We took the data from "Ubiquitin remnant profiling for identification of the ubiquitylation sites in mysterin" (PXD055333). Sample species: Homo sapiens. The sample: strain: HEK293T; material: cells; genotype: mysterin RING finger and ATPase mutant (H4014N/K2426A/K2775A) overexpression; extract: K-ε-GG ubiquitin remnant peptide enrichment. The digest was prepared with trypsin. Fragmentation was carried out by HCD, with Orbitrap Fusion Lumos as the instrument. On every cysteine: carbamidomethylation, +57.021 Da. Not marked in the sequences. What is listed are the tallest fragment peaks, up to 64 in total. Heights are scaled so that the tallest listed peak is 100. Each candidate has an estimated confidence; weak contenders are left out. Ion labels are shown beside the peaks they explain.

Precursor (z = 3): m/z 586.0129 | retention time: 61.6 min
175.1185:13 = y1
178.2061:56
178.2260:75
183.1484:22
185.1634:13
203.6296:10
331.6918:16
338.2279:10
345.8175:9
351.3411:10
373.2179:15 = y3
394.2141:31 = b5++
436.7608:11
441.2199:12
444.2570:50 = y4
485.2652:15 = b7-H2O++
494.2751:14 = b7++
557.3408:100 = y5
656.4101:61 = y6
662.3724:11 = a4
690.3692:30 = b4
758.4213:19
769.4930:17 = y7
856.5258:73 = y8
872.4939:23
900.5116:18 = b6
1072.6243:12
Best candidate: RK(+114.04)QYPISLVLAPTR (near certain)
Precursor mass error: +0.8 ppm
Matched intensity: 60%
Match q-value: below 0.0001
Measured neutral mass: 1755.017 Da
Residues the ladder does not order: R1-Y4, P12-T13